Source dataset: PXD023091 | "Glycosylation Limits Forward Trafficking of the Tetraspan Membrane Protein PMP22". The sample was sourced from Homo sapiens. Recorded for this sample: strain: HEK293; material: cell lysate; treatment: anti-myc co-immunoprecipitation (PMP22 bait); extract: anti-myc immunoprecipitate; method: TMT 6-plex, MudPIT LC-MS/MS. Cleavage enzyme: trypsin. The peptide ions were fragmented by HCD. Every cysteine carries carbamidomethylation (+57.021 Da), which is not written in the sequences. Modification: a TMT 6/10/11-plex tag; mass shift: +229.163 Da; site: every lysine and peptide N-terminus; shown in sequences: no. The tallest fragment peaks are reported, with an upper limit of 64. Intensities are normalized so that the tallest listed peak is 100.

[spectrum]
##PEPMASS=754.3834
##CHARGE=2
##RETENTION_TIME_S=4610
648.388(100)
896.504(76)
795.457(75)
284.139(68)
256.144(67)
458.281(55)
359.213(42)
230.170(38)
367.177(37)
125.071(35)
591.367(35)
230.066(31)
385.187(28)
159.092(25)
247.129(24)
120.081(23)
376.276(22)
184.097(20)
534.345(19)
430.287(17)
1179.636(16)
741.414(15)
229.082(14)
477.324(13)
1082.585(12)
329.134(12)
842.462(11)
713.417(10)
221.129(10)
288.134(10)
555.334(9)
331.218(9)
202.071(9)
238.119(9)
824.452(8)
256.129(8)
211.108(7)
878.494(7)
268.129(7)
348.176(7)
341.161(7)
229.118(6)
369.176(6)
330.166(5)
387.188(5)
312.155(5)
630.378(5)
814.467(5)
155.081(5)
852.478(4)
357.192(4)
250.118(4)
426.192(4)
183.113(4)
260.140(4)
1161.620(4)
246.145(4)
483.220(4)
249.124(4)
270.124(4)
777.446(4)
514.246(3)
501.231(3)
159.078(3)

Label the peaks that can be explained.
247.13 y2, 348.18 y3, 359.21 b1, 458.28 b2, 555.33 b3, 741.41 b4, 842.46 b5, 229.12 y2-H2O, 330.17 y3-H2O, 387.19 y4-H2O, 501.23 y6-H2O, 824.45 b5-H2O, 331.22 a1, 430.29 a2, 713.42 a4, 814.47 a5, 367.18 int PWT-H2O, 385.19 int PWT, 120.08 immonium F, 159.09 immonium W, 230.17 tag ion

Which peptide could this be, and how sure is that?
EVPWTFGGGTDL
Confidence: 0.99

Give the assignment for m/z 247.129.
The peak at m/z 247.129 is assigned to y2, which represents the last 2 residues (DL), charge 1+.

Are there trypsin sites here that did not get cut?
Missed cleavages: none.